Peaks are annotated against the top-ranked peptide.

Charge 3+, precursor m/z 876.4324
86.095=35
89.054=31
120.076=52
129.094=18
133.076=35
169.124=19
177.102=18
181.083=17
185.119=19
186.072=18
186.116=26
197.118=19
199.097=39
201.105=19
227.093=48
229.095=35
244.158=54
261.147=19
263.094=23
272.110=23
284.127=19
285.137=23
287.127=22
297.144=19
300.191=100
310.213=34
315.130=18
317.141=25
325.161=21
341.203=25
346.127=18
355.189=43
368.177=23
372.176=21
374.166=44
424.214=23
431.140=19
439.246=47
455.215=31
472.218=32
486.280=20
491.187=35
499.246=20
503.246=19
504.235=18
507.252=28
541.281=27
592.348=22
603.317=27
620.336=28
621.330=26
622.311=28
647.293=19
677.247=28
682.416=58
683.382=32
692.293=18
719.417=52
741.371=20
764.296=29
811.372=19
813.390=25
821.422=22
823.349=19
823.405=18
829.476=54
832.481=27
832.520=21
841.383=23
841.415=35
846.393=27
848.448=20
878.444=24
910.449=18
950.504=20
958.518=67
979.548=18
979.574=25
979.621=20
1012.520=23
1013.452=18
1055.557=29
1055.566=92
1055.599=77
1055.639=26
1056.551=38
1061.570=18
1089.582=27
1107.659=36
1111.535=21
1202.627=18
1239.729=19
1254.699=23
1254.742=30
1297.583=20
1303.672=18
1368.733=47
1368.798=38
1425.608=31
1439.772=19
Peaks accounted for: {"1055.566": "y9", "958.518": "y8", "682.416": "y6", "829.476": "y7", "355.189": "y3-H2O", "86.095": "Imm-L/I", "1425.608": "b12", "620.336": "b5", "507.252": "b4", "603.317": "b5-NH3", "486.280": "y4", "1202.627": "y10", "1013.452": "b17-NH3^2"}
Possible identities: {"[+57.0215]-SSFKLPMFDADEFPEFPVIEPK": "outside chance, 25%", "SSFK[+57.0215]LPMFDADEFPEFPVIEPK": "outside chance, 10%"}
Too few site-determining ions to place the modification firmly.
Observed mass: 2626.275 Da

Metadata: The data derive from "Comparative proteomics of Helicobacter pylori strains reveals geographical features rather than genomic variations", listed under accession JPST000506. The proteins had been digested by trypsin.